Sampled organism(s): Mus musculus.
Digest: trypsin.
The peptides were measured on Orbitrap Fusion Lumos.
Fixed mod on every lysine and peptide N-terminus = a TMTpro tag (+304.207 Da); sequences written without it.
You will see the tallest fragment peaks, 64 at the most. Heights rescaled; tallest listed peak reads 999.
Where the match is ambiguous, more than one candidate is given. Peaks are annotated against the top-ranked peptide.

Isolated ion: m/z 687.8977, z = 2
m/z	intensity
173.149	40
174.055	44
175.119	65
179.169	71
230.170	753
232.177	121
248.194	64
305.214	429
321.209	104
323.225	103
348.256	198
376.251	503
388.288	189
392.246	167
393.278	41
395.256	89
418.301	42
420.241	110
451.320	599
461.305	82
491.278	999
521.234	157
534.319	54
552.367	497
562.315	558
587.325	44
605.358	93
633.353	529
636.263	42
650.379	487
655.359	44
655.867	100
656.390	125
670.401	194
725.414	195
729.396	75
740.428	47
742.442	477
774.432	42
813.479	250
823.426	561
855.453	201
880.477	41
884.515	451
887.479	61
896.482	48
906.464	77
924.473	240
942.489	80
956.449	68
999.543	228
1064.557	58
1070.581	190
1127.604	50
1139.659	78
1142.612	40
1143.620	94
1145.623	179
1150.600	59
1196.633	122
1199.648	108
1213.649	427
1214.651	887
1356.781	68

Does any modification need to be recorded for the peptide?
Yes; oxidation to kynurenine on W5.

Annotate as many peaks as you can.
y1 +K = 451.320, y2 +T = 552.367, y3 +W[Trp->Kynurenin] = 742.442, y4 +A = 813.479, y5 +A = 884.515, y6 +D = 999.543, b1 +A = 376.251, b2 +D = 491.278, b3 +A = 562.315, b4 +A = 633.353, b5 +W[Trp->Kynurenin] = 823.426, b6 +T = 924.473, y3-NH3 = 725.414, b6-H2O = 906.464, a1 = 348.256, a3 = 534.319, a4 = 605.358, a6 = 896.482, cleaved tag = 305.214

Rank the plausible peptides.
ADAAW[Trp->Kynurenin]TK (high)

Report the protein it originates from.
Leucine-rich PPR motif-containing protein, mitochondrial (Lrpprc, Q6PB66), residues 973 to 979.